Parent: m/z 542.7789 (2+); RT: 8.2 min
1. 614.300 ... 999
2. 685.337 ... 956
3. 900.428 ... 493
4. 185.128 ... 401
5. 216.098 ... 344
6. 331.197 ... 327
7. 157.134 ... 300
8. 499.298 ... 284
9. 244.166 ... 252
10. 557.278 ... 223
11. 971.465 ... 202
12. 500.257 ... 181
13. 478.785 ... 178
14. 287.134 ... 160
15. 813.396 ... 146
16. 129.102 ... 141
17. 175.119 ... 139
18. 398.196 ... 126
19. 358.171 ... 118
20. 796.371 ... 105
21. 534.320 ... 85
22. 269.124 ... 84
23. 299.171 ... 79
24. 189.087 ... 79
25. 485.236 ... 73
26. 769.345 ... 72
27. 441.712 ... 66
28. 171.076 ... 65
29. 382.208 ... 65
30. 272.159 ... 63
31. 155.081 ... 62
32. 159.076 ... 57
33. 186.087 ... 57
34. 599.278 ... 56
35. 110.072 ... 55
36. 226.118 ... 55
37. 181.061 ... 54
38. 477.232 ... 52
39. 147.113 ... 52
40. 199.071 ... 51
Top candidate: IASQAGGPNNR [secure]
PTMs: none | Molecular formula: C43H73N17O16 | Precursor error: +1.0 ppm | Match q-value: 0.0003 | From protein: Acetyltransferase component of pyruvate dehydrogenase complex (A0A0F7SEG7) | Species: Phaffia rhodozyma | Residues the ladder does not order: P8-N10
Ions assigned:
1. 614.300 ... 999 <y6>
2. 685.337 ... 956 <y7>
3. 900.428 ... 493 <y9>
4. 185.128 ... 401 <b2>
5. 216.098 ... 344 <internal SQ>
6. 331.197 ... 327 <?>
7. 157.134 ... 300 <a2>
8. 499.298 ... 284 <?>
9. 244.166 ... 252 <a3>
10. 557.278 ... 223 <y5>
11. 971.465 ... 202 <y10>
12. 500.257 ... 181 <y4>
13. 478.785 ... 178 <?>
14. 287.134 ... 160 <internal ASQ>
15. 813.396 ... 146 <y8>
16. 129.102 ... 141 <?>
17. 175.119 ... 139 <y1>
18. 398.196 ... 126 <?>
19. 358.171 ... 118 <internal ASQA>
20. 796.371 ... 105 <y8-NH3>
21. 534.320 ... 85 <?>
22. 269.124 ... 84 <internal GPN>
23. 299.171 ... 79 <?>
24. 189.087 ... 79 <?>
25. 485.236 ... 73 <?>
26. 769.345 ... 72 <?>
27. 441.712 ... 66 <y9-H2O²⁺>
28. 171.076 ... 65 <?>
29. 382.208 ... 65 <b4-H2O>
30. 272.159 ... 63 <b3>
31. 155.081 ... 62 <internal GP>
32. 159.076 ... 57 <internal AS>
33. 186.087 ... 57 <internal AGG>
34. 599.278 ... 56 <?>
35. 110.072 ... 55 <?>
36. 226.118 ... 55 <?>
37. 181.061 ... 54 <?>
38. 477.232 ... 52 <y10-H2O²⁺>
39. 147.113 ... 52 <?>
40. 199.071 ... 51 <?>

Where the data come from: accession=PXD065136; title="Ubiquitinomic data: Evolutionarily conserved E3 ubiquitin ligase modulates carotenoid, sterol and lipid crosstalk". Origin (species): Phaffia rhodozyma. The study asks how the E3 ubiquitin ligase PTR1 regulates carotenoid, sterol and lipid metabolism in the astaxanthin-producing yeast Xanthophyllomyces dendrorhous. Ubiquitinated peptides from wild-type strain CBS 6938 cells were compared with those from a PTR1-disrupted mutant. The proteins were cleaved with trypsin. The fragmentation method was HCD, and the measurements were made on Q Exactive HF-X.